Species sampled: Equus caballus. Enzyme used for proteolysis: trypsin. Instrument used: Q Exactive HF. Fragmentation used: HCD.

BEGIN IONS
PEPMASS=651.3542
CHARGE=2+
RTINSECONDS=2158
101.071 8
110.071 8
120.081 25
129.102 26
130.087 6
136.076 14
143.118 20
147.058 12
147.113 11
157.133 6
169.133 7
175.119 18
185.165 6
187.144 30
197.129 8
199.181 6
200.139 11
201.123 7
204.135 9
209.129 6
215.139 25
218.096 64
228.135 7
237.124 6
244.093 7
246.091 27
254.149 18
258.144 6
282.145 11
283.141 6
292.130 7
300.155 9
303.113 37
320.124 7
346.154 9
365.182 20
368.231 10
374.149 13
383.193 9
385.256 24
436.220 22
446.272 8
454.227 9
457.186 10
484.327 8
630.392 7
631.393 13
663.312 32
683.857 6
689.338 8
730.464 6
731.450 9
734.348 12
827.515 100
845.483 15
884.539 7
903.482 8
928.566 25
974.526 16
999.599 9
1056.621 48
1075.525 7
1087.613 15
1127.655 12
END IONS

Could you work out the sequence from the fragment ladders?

Neutral precursor mass: 1300.694 Da, from m/z 651.3542 at charge 2+.

y ladder from the C-terminus, baseline water + proton = 19.018:
y1 175.119: +156.101 = R
y3 385.256: +210.137 = a gap that could be L/I + P
y4 484.327: +99.071 = V
y5 631.393: +147.066 = F
y6 730.464: +99.071 = V
y7 827.515: +97.051 = P
y8 928.566: +101.051 = T
y9 999.599: +71.033 = A
y10 1056.621: +57.022 = G
y11 1127.655: +71.034 = A
The whole peptide (MH+) lies 174.05 above the last y ion, matching tentatively S + S

Here is the b series, read from the N-terminus and starting from a proton (1.007):
b2 246.091: +245.084 = a gap that could be M + N
b3 303.113: +57.022 = G
b4 374.149: +71.036 = A

Putting the steps together: [gap 174.05]AGATPVFV[gap 210.137]R. This is not a full sequence.

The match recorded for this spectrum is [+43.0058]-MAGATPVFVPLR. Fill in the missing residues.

- [+43.0058]-M: calculated 174.046, observed 174.05
- PL: calculated 210.137, observed 210.137
Its calculated mass is 1300.696 Da, and the precursor gives 1300.694.

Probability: 85%
Explained peaks:
y1 175.119
y3 385.256
y4 484.327
y5 631.393
y6 730.464
y7 827.515
y8 928.566
y9 999.599
y10 1056.621
y11 1127.655
b2 246.091
b3 303.113
b4 374.149
y3-17 368.231
b5-18 457.186
a1 147.058
a2 218.096
a4 346.154
int(PV-28) 169.133
int(PV) 197.129
imm F 120.081